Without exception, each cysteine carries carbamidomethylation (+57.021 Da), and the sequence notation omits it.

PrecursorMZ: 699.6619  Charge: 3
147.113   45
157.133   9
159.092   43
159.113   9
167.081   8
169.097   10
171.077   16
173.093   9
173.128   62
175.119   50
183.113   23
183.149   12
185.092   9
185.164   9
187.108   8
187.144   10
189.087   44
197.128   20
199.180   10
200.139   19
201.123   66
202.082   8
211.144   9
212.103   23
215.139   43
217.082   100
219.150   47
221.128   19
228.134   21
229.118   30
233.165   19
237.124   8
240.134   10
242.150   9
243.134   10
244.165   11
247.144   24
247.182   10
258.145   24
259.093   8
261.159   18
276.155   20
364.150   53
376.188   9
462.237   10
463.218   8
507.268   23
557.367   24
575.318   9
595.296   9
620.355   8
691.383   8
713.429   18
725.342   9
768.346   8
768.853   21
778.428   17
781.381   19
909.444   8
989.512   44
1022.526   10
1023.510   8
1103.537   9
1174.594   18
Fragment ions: y1+ (147.113) | immonium W (159.092) | a2+ (189.087) | b2+ (217.082) | y2-H2O+ (258.145) | y2+ (276.155) | b3+ (364.150) | int EFV (376.188) | y3+ (462.237) | b4+ (463.218) | y4+ (575.318) | y9++ (595.296) | y13++ (768.346)
Matches:
1. SEFVVSGSDCGHIFLWEK, 0.99
Modifications: only the fixed ones
Elemental formula: C95H137N23O29S
Calculated monoisotopic mass: 2095.9673 Da
Intensity explained: 29%
Bond coverage: 9 of 17
Taxon: Homo sapiens

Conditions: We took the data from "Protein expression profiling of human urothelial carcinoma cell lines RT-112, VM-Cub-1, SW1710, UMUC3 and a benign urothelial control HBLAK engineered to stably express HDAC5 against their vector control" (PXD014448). Organism of origin: Homo sapiens. Conditions of this sample: strain: SW1710; material: cultured cells; genotype: empty vector control; health: urothelial carcinoma; medium: DMEM GlutaMAX with 10% fetal calf serum. Protease for the digest: trypsin. Mass spectrometer: Q Exactive. Fragmentation method: HCD.